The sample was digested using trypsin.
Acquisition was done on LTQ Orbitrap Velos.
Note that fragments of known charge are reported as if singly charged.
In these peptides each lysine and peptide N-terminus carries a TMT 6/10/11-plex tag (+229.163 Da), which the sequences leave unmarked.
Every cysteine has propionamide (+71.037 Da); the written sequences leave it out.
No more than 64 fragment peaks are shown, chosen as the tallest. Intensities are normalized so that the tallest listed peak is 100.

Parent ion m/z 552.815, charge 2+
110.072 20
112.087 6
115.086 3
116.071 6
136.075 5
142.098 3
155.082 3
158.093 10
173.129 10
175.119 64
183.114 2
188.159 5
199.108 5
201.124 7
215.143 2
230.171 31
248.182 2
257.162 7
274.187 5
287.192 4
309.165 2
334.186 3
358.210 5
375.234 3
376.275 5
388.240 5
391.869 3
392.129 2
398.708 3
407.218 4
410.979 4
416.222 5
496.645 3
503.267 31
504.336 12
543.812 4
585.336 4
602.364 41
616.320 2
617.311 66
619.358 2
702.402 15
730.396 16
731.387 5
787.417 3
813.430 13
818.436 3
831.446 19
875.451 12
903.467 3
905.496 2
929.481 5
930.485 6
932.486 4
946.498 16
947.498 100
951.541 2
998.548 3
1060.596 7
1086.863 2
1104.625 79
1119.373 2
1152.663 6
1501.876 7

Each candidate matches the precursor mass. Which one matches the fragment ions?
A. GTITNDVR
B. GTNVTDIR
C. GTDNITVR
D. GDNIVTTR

It is C, GTDNITVR. Matched b and y ions by option: 8 for A, 5 for B, 11 for C and 3 for D.

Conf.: firm
Peak labels: 175.119 (y1), 274.187 (y2), 375.234 (y3), 602.364 (y5), 818.436 (y7), 287.192 (b1), 388.240 (b2), 503.267 (b3), 617.311 (b4), 730.396 (b5), 831.446 (b6), 158.093 (y1-NH3), 257.162 (y2-NH3), 358.210 (y3-NH3), 585.336 (y5-NH3), 813.430 (b6-H2O), 702.402 (a5), 543.812 (parent-H2O++), 1104.625 (parent), 173.129 (int(TV-CO)), 183.114 (int(TV-H2O)), 201.124 (int(TV)), 112.087 (imm R-NH3), 230.171 (tag ion)